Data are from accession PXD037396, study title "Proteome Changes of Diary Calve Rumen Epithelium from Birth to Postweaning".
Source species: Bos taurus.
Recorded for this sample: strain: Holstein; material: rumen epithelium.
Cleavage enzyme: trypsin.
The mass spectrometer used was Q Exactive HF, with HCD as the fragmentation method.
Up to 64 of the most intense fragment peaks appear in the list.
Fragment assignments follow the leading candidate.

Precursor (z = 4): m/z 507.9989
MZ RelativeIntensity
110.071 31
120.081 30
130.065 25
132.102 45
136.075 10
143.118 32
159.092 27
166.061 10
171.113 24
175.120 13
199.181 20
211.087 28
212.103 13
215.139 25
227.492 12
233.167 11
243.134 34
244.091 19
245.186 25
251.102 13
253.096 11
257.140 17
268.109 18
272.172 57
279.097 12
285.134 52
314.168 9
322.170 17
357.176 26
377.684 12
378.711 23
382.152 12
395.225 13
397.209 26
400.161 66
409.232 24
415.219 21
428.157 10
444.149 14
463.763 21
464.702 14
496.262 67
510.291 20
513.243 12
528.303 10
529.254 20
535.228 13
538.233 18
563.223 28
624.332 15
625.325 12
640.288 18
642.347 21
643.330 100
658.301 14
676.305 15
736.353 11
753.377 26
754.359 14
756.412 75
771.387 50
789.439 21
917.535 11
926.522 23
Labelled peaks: y1 +R = 175.120, y2 +P = 272.172, y3 +H = 409.232, y4 +S = 496.262, y5 +F = 643.330, y5++ = 322.170, y6 +L = 756.412, y6++ = 378.711, y8 +GI = 926.522, y8++ = 463.763, b2 +FH = 285.134, b3 +D = 400.161, b4 +Y = 563.223, b5 +L = 676.305, y5-H2O = 625.325, b3-H2O = 382.152, b5-H2O = 658.301, a2 = 257.140, a4 = 535.228, internal LG-CO = 143.118, internal LG = 171.113, internal DY-CO = 251.102, internal DY = 279.097, internal GD[Dehydrated]SW = 428.157, imm. H = 110.071, imm. F = 120.081, imm. Y = 136.075, imm. W = 159.092
Best hit: FHDYLGD[Dehydrated]SWGILFSHPR
Confidence in the match: uncertain, 50%
Not ruled out: FHDYLGDS[Dehydrated]WGILFSHPR, outside chance, 35%
Localization is not certain.
Protein match: Peroxiredoxin-6 (PRDX6, O77834)
Organism: Bos taurus